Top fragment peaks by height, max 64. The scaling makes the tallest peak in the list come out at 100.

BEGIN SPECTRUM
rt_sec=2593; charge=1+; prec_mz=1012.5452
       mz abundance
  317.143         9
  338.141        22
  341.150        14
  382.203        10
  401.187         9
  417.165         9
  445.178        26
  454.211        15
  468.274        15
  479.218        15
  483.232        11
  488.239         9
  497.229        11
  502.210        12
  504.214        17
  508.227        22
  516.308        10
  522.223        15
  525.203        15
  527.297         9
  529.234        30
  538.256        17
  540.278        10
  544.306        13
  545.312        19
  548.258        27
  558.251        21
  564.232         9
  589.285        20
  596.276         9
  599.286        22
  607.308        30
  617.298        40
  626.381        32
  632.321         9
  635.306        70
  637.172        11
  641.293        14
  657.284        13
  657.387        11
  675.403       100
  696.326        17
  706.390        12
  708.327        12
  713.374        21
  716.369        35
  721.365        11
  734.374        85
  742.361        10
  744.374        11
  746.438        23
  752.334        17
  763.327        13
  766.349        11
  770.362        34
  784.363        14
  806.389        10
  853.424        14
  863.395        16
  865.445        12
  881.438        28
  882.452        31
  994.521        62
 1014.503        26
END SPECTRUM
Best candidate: EHAPSIVFI
Assignment confidence: high
Runners-up: n/a
Modifications: none
Monoisotopic mass: 1011.5389 Da
Precursor mass error: -1.0 ppm
Matched intensity: 44%
From protein: 26S proteasome regulatory subunit 4 (PSMC1, P62191)
Species: Homo sapiens
Measured neutral mass: 1011.538 Da
Peak assignments:
mz,ion
675.403,y6
746.438,y7
338.141,b3
522.223,b5
635.306,b6
734.374,b7
881.438,b8
657.387,y6-H2O
504.214,b5-H2O
617.298,b6-H2O
716.369,b7-H2O
607.308,a6
994.521,prec-H2O
544.306,internal PSIVF
882.452,b8 M+1

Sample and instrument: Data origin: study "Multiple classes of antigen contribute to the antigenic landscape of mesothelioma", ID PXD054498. Sample species: Homo sapiens. Experimental condition: material: pleural effusion cells; clinical group: epithelioid malignant pleural mesothelioma; extract: HLA class I peptides (W6/32 immunoprecipitation). No protease was used to prepare these peptides. Which instrument? Bruker Daltonics timsTOF series.